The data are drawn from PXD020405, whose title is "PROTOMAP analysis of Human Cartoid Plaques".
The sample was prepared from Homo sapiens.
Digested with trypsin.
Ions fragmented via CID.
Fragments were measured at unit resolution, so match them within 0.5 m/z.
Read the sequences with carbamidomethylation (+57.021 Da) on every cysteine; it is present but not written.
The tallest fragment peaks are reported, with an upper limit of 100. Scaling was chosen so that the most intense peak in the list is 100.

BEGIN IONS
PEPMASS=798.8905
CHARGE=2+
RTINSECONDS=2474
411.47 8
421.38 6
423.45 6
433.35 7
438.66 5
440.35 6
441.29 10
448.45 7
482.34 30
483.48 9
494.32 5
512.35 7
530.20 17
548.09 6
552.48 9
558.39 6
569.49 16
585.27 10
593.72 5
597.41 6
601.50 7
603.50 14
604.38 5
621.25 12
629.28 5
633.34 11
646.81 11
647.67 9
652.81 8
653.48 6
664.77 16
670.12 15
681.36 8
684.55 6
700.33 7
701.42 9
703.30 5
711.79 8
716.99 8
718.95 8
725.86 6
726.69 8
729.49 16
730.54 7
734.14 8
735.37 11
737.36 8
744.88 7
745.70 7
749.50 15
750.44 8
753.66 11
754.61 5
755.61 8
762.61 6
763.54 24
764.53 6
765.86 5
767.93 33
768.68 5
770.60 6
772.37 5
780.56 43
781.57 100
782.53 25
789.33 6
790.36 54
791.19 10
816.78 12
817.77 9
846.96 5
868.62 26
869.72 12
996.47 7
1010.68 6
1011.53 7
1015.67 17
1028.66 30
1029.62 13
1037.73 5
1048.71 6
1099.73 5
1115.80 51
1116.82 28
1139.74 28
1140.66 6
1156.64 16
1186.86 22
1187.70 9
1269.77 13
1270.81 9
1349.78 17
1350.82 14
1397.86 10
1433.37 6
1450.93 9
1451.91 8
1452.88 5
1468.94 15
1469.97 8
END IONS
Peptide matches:
1. KAGALQCSPSDAYTK	very strong
Modified residues: only the fixed ones
Elemental formula: C67H109N19O24S
Calculated mass: 1595.7614 Da
Error: +3.2 ppm
Share of listed intensity explained: 50%
Backbone bonds with an ion: 13 of 14
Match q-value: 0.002
Protein: Talin-1 (TLN1, Q9Y490)
Termini: one end was not made by the enzyme
Order taken from the database: G3-A4
Fragment annotation: 411.47 y3 +YTK | 482.34 y4 +A | 597.41 y5 +D | 684.55 y6 +S | 781.57 y7 +P | 868.62 y8 +S | 1028.66 y9 +C | 1156.64 y10 +Q | 1269.77 y11 +L | 1397.86 y13 +GA | 1468.94 y14 +A | 569.49 b6 | 729.49 b7 +C | 1115.80 b11 | 1186.86 b12 +A | 1349.78 b13 +Y | 1450.93 b14 +T | 763.54 y7-18 | 1010.68 y9-18 | 1011.53 y9-17 | 423.45 b5-18 | 552.48 b6-17 | 790.36 parent-18(2+) | 483.48 y4 iso1 | 730.54 b7 iso1 | 782.53 y7 iso1 | 869.72 y8 iso1 | 1029.62 y9 iso1 | 1116.82 b11 iso1 | 1187.70 b12 iso1 | 1270.81 y11 iso1 | 1350.82 b13 iso1 | 1469.97 y14 iso1